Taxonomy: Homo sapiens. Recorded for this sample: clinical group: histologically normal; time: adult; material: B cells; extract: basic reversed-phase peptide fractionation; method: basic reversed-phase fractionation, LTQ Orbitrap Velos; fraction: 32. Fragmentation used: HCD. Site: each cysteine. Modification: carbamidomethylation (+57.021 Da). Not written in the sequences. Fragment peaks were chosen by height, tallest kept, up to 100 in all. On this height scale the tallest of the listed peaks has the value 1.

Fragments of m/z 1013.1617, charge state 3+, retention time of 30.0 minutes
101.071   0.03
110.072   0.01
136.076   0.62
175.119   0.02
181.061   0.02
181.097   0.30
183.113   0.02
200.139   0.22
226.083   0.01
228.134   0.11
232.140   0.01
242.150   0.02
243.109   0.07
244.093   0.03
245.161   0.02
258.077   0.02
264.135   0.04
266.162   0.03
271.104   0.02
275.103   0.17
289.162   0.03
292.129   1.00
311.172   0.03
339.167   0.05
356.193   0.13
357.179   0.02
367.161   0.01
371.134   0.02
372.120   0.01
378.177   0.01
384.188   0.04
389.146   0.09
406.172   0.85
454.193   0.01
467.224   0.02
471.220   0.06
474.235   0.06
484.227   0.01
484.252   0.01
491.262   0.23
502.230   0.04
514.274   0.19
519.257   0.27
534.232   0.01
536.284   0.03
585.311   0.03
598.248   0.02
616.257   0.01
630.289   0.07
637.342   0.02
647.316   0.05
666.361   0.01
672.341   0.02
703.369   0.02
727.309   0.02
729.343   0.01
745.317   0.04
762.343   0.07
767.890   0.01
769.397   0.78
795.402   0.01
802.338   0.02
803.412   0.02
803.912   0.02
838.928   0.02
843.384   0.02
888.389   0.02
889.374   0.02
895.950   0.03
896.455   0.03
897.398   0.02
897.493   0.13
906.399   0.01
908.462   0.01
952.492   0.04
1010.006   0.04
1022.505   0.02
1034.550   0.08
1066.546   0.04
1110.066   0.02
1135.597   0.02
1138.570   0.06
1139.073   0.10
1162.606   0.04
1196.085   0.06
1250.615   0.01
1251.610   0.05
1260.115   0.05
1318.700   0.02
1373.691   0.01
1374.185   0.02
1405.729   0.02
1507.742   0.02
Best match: YQNIQDGSLDLNAAESGVQHKPSAPQGGR
Estimated confidence: very high, 99%
Chemical formula: C127H201N41O46
Calculated mass: 3036.4649 Da
Matched intensity: 88%
Bond coverage: 25 of 28
Organism: Homo sapiens
Fragment annotation:
- 175.119: y1
- 232.140: y2
- 289.162: y3
- 514.274: y5
- 585.311: y6
- 672.341: y7
- 769.397: y8
- 897.493: y9
- 1034.550: y10
- 1162.606: y11
- 1318.700: y13
- 1405.729: y14
- 703.369: y14 2+
- 767.890: y15 2+
- 803.412: y16 2+
- 838.928: y17 2+
- 895.950: y18 2+
- 952.492: y19 2+
- 1010.006: y20 2+
- 1066.546: y21 2+
- 1110.066: y22 2+
- 1138.570: y23 2+
- 1196.085: y24 2+
- 1260.115: y25 2+
- 1373.691: y27 2+
- 292.129: b2
- 406.172: b3
- 519.257: b4
- 647.316: b5
- 762.343: b6
- 906.399: b8
- 1251.610: y25-NH3 2+
- 275.103: b2-NH3
- 389.146: b3-NH3
- 502.230: b4-NH3
- 630.289: b5-NH3
- 745.317: b6-NH3
- 802.338: b7-NH3
- 888.389: b8-H2O
- 889.374: b8-NH3
- 264.135: a2
- 378.177: a3
- 491.262: a4
- 200.139: internal NI-CO
- 228.134: internal NI
- 242.150: internal IQ
- 243.109: internal QN
- 244.093: internal QD
- 266.162: internal HK
- 356.193: internal QNI
- 357.179: internal IQD
- 384.188: internal SAPQ
- 471.220: internal NIQD
- 484.252: internal QNIQ
- 101.071: immonium Q
- 110.072: immonium H
- 136.076: immonium Y
- 803.912: y16 2+ isotope
- 896.455: y18 2+ isotope
- 1139.073: y23 2+ isotope
- 1374.185: y27 2+ isotope